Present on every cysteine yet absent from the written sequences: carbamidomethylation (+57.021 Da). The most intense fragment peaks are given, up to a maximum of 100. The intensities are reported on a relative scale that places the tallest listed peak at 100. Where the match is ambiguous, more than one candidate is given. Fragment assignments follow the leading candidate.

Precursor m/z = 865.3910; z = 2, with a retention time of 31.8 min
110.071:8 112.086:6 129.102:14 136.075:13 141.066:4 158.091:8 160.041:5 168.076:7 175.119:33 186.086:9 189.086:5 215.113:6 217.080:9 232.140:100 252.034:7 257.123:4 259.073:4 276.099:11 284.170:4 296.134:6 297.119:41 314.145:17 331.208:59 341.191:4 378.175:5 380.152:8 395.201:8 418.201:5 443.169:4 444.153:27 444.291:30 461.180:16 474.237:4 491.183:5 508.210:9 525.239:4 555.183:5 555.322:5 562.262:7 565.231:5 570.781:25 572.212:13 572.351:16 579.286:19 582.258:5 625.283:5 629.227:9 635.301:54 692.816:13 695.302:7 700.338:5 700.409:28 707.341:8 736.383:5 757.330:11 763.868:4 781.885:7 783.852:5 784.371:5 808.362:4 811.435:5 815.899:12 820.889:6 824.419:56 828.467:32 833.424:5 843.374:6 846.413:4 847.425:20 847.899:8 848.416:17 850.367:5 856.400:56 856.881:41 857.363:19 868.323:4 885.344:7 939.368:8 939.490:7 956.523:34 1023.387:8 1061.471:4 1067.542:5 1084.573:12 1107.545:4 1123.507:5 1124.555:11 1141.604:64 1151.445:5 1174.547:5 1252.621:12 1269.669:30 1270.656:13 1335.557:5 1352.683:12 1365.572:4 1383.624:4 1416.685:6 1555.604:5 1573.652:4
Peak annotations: 175.119 is y1+, 232.140 is y2+, 395.201 is y3+, 625.283 is y5+, 1573.652 is y15+, 1335.557 is b13+, 158.091 is y1-NH3+, 215.113 is y2-NH3+, 378.175 is y3-NH3+, 856.400 is prec-H2O++, 856.881 is prec-NH3++, 186.086 is internal GGA, 461.180 is internal TETE, 112.086 is Imm-R-NH3, 136.075 is Imm-Y
Suggested sequence: RPESGYGGATETEYGR
ID confidence: 0.35
Measured neutral mass: 1728.767 Da

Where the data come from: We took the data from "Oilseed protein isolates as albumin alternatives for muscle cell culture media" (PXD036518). Digestion was done with trypsin. Instrument = Orbitrap Exploris 480; fragmentation = HCD.